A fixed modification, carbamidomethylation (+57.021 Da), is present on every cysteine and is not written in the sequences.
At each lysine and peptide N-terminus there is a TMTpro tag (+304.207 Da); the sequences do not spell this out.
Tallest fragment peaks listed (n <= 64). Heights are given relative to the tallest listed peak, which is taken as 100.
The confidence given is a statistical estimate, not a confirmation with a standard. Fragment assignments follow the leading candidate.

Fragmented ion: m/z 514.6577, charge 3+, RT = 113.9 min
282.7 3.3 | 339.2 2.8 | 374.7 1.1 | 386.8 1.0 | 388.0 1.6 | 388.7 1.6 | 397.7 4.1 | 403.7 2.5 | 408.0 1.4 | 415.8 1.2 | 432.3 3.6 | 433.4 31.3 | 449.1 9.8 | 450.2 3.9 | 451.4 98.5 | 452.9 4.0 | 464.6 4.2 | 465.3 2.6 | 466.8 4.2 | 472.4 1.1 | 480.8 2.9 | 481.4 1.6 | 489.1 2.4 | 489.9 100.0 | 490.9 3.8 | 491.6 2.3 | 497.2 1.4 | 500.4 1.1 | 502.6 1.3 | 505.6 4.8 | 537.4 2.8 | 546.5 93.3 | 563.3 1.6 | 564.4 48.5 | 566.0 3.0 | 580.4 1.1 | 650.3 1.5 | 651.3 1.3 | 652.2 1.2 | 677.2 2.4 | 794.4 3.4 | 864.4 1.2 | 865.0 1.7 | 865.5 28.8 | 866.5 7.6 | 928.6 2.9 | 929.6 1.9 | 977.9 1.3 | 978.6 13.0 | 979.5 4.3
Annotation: y2++ 282.7, y3++ 339.2, b4++ 397.7, y5++ 432.3, b5++ or y1-H2O 433.4, y1 451.4, b6-H2O++ 480.8, b6++ 489.9, b7-H2O++ 537.4, b7++ 546.5, y2 564.4, b4 794.4, b5 865.5, b5 isotope 866.5, b6 978.6, b6 isotope 979.5
First choice: INFDALLK 90% / IFLDANIK 5%
Modifications: only the fixed ones | Formula: C60[13C]14H122N12[15N]4O18 | Mass error: +2.5 ppm | Explained intensity: 85% | Neutral mass: 1540.951 Da | Residues the ladder does not order: I1-F3

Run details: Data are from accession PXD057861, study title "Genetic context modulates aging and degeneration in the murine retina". The analysed material came from Mus musculus. Digested with trypsin. Precursors were fragmented using CID; instrument: Orbitrap Eclipse. Fragments were measured at unit resolution, so match them within 0.5 m/z.